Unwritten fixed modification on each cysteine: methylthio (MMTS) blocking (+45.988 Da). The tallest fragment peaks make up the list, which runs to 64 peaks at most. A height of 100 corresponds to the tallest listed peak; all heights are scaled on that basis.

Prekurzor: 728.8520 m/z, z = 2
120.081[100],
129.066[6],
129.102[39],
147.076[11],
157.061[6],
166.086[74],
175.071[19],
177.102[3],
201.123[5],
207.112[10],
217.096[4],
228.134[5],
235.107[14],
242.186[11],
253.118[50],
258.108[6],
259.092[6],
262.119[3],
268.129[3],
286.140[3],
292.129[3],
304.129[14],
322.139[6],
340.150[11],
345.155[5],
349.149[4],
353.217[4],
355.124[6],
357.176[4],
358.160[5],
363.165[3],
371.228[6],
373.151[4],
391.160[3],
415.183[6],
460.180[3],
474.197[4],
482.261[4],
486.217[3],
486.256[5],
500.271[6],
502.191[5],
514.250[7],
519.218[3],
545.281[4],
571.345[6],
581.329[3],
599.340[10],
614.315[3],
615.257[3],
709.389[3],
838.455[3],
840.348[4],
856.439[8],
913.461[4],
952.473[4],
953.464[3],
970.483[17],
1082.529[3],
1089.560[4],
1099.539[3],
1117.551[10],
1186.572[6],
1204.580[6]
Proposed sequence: LKEEVQEGGFSSF
Confidence in the match: 0.98
Mods: none; Theoretical neutral mass: 1455.6882 Da; Mass error: +0.9 ppm; Matched intensity: 75%; Backbone bonds with an ion: 10 of 12; Protein: Uncharacterized protein (AXG93_1712s1150, A0A176VYW6); Protein positions: 1002-1014; Organism: Marchantia polymorpha; Measured neutral mass: 1455.689 Da
Fragment matches: immonium F at 120.081 | internal SS-28 at 147.076 | internal SS-18 at 157.061 | y1 at 166.086 | internal SS at 175.071 | internal VQ at 228.134 | y2-18 at 235.107 | b2 at 242.186 | y2 at 253.118 | internal QE at 258.108 | internal EE at 259.092 | internal GGF at 262.119 | internal GFS at 292.129 | y3-18 at 322.139 | y3 at 340.150 | internal GGFS at 349.149 | b3-18 at 353.217 | internal EVQ at 357.176 | internal EEV at 358.160 | b3 at 371.228 | internal EGGF at 391.160 | b4-18 at 482.261 | internal EEVQ at 486.217 | internal KEEV at 486.256 | b4 at 500.271 | a5 at 571.345 | b5-18 at 581.329 | b5 at 599.340 | b6-18 at 709.389 | y8-18 at 840.348 | b7 at 856.439 | b8 at 913.461 | b9-18 at 952.473 | b9-17 at 953.464 | b9 at 970.483 | a10 at 1089.560 | b10-18 at 1099.539 | b10 at 1117.551 | b11-18 at 1186.572 | b11 at 1204.580

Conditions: Source species: Marchantia polymorpha. The peptides come from proteins digested with trypsin. The mass spectrometer used was Orbitrap Exploris 480, with HCD as the fragmentation method.